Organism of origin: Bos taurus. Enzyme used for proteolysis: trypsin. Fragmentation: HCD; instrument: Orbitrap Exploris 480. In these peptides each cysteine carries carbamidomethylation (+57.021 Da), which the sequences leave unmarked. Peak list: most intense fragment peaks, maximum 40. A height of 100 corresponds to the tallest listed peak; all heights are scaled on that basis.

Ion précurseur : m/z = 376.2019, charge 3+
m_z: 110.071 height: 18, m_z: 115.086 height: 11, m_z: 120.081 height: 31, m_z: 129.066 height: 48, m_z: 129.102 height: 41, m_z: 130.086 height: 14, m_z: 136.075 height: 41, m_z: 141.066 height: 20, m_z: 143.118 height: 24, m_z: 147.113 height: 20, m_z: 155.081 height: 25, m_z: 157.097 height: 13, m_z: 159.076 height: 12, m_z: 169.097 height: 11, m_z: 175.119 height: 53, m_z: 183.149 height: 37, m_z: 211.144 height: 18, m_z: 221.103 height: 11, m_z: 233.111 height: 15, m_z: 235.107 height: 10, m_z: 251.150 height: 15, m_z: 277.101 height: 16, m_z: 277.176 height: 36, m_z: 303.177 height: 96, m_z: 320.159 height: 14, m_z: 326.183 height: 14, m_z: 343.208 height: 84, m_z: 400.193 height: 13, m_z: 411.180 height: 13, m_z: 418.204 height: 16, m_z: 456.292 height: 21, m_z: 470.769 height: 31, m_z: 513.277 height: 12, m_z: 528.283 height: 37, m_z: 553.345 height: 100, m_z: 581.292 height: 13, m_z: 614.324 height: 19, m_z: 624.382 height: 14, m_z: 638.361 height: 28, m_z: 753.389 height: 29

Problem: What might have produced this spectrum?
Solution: ADGRLPVDQR - 0.99

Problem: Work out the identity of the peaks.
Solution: {"y_1": 175.12, "y_2": 303.18, "y_3": 418.20, "y_5": 614.32, "y_8^2": 470.77, "y_9^2": 528.28, "b_4": 400.19, "b_5": 513.28, "a_2": 159.08}

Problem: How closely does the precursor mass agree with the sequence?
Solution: The mass error is -4.6 ppm, as the calculated m/z is 376.2036.

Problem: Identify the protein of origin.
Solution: Mitochondrial 2-oxoglutarate/malate carrier protein (SLC25A11, P22292), residues 149 to 158.

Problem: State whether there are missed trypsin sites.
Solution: The enzyme failed to cut after R4, giving a count of 1.